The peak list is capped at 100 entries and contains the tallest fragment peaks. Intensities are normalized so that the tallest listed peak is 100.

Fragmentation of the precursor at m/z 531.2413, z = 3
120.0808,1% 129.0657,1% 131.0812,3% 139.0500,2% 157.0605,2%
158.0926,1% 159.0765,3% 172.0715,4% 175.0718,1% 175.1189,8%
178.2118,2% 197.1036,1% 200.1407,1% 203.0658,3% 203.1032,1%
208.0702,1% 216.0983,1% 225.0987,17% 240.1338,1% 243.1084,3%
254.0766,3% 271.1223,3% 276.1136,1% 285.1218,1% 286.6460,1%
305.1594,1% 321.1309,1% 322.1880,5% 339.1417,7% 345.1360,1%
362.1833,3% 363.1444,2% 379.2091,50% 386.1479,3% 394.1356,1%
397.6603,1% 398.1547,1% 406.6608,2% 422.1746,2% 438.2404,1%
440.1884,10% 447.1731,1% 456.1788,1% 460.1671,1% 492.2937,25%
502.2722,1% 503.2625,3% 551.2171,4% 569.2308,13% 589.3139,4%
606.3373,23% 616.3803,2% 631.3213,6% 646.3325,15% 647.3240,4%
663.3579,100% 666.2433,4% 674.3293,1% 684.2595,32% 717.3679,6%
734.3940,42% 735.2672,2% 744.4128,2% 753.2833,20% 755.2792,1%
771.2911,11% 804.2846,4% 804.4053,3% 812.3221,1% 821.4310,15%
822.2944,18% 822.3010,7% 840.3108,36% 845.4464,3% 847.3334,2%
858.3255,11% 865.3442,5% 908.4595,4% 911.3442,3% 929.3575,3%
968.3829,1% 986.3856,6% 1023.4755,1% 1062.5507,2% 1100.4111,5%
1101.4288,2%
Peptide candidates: {"SHNTEDSSAGNLGFR": "99%"}
Modified residues: none; Monoisotopic mass: 1590.7023 Da; Precursor error: -0.1 ppm; Explained intensity: 84%; Backbone bonds with an ion: 13 of 14; Observed mass: 1590.702 Da; Residues whose order the peaks leave open: S1-H2
Assigned peaks:
ion	m/z
immonium F	120.0808
int(AG)	129.0657
int(SA-CO)	131.0812
int(SS-H2O)	157.0605
y1-NH3	158.0926
int(SA)	159.0765
int(GN)	172.0715
int(SS)	175.0718
y1	175.1189
a2	197.1036
int(DS)	203.0658
int(NT)	216.0983
b2	225.0987
int(AGN)	243.1084
b5-H2O++	276.1136
b5++	285.1218
y2-NH3	305.1594
b3-H2O	321.1309
y2	322.1880
b3	339.1417
y3-NH3	362.1833
y3	379.2091
b7++	386.1479
b4-H2O	422.1746
b4	440.1884
b9-H2O++	456.1788
int(NTED)	460.1671
y4	492.2937
b5-H2O	551.2171
b5	569.2308
y5-NH3	589.3139
y5	606.3373
y6-NH3	646.3325
y6	663.3579
b6-H2O	666.2433
b6	684.2595
y7-NH3	717.3679
y7	734.3940
b7-H2O	753.2833
b7	771.2911
y8-NH3	804.4053
y8	821.4310
b8-H2O	840.3108
b8	858.3255
y9	908.4595
b9-H2O	911.3442
b9	929.3575
b10	986.3856

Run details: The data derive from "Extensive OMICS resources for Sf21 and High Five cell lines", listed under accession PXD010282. Species listed for the study: Spodoptera frugiperda and Trichoplusia ni. Proteins were proteolysed with trypsin. Multiply charged fragments may be listed at their singly charged m/z, since the data were charge-deconvoluted.